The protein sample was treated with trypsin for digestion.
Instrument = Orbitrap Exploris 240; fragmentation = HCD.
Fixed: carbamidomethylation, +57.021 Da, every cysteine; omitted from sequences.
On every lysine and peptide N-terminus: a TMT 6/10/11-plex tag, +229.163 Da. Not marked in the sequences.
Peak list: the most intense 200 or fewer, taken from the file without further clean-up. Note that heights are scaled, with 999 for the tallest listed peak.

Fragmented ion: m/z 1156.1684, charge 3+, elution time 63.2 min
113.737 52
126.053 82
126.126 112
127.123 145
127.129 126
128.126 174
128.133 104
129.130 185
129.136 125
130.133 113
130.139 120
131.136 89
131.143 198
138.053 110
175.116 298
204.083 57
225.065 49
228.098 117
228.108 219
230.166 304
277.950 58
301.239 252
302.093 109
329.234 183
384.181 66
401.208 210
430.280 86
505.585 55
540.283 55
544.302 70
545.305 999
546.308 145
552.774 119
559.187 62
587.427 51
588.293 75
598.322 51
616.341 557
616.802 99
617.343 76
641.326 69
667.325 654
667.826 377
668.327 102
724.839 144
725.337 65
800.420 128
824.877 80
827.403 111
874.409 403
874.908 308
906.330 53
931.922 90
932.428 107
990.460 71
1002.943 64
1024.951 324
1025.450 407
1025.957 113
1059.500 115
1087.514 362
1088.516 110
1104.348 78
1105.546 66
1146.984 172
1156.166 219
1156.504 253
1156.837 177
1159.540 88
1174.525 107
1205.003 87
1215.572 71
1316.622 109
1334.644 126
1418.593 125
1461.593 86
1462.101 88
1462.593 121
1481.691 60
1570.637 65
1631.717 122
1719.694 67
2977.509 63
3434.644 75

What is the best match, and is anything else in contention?
VTDAPSSGDDEDGEDVAEDTGAPYWTRPER
How sure: 0.99

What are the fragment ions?
545.305 b3; 667.325 y11++; 616.341 b4; 1025.450 y18++ iso1; 874.409 y15++; 667.826 y11++ iso1; 1087.514 y8-NH3; 1024.951 y18++; 874.908 y15++ iso1; 230.166 cleaved tag; 175.116 y1; 1156.504 prec+++ iso1; 301.239 a1; 1156.166 prec+++; 401.208 y3; 131.143 reporter; 129.130 reporter; 329.234 b1; 1156.837 prec+++ iso2; 128.126 reporter; 1146.984 y20++; 127.123 reporter; 546.308 b3 iso1; 724.839 y12++; 800.420 b6; 127.129 reporter; 1418.593 b12; 129.136 reporter; 1631.717 y14-NH3; 1462.593 y27++ iso2; 130.139 reporter; 552.774 y8++; 1059.500 b9; 1025.957 y18++ iso2; 130.133 reporter; 126.126 reporter; 827.403 y6-NH3; 1088.516 y8-NH3 iso1; 302.093 int EDG; 1316.622 y11-NH3; 932.428 y16++ iso1; 1174.525 b10; 128.133 reporter; 668.327 y11++ iso2; 616.802 y10++; 931.922 y16++; 131.136 reporter; 1462.101 y27++ iso1; 430.280 b2; 1461.593 y27++; 824.877 y14++; 617.343 b4 iso1; 588.293 y9++; 1215.572 y10-NH3; 990.460 y7-NH3; 641.326 y5-NH3; 384.181 y3-NH3; 725.337 y12++ iso1; 559.187 int PSSGDD; 540.283 y4-NH3

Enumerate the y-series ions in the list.
y1, y3, y8, y9, y10, y11, y12, y14, y15, y16, y18, y20 and y27.